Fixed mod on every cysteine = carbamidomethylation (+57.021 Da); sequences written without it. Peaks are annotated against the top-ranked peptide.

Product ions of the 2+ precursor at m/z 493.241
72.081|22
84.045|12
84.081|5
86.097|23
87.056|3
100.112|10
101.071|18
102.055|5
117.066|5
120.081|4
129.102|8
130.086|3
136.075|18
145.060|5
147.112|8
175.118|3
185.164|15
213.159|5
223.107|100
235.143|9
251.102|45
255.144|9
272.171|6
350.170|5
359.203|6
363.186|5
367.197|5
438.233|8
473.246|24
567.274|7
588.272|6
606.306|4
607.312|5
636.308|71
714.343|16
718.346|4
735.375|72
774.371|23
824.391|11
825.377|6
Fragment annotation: 223.107 (a2); 735.375 (y6); 636.308 (y5); 251.102 (b2); 473.246 (y4); 72.081 (imm. V); 136.075 (imm. Y); 255.144 (y2-17); 359.203 (y3); 272.171 (y2); 350.170 (b3); 718.346 (y6-17); 87.056 (imm. N); 175.118 (y1)
Candidates, best first:
1. SYVYNSPR (confidence 99%)
Chemical formula: C44H64N12O14; Intensity explained: 63%; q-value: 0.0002; Source protein: Carboxypeptidase regulatory-like domain-containing protein (SAMN05444388_104406, A0A1M5N398); Protein positions: 200-207; Neutral mass: 984.467 Da; Order taken from the database: S1-Y2

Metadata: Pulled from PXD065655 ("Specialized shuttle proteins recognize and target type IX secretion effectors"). The specimen is from Flavobacterium johnsoniae. The protein sample was treated with trypsin for digestion. Acquisition instrument: Q Exactive Plus. Multiply charged fragments may be listed at their singly charged m/z, since the data were charge-deconvoluted.